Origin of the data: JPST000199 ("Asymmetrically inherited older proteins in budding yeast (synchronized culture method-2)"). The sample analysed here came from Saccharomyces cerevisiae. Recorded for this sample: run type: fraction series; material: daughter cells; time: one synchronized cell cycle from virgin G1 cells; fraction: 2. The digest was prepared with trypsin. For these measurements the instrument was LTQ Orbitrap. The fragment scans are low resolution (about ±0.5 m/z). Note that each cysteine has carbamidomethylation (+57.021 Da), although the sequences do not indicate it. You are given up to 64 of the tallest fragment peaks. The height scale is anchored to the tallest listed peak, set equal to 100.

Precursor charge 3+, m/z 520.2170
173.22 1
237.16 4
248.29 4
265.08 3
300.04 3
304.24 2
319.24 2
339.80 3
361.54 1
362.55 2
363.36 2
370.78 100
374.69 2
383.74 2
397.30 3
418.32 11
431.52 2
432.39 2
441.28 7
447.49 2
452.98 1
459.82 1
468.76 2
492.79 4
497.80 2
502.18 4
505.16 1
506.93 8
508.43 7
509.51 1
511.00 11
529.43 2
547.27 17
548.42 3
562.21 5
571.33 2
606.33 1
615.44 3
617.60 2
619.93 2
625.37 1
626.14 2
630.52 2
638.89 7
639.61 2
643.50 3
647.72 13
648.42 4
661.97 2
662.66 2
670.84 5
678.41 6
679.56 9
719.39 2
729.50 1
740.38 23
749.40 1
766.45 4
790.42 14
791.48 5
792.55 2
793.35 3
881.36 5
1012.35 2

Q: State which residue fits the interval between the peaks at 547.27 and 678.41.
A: It works out to 131.14, which fits methionine (M) (residue mass 131.04).

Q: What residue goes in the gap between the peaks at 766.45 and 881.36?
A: Here the gap is 114.91, a match for aspartate (D) with its residue mass of 115.03.

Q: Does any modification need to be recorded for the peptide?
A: The answer is no.

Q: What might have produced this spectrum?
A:
  TYKDEEDMENER [confident]

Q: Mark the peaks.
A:
ion	m/z
y4	547.27
y10++	647.72
y3	418.32
b8++	506.93
b4	508.43
y10-H2O++	638.89
b7++	441.28
y5	678.41
b7	881.36
a2	237.16
b6	766.45
y5++	339.80
y6	793.35
y4 13C	548.42
y6++	397.30
b2	265.08
b6++	383.74
b8-H2O++	497.80
b4 13C	509.51

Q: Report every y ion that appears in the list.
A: y3, y4, y5, y6 and y10.

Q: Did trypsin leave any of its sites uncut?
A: 1 missed: after K3.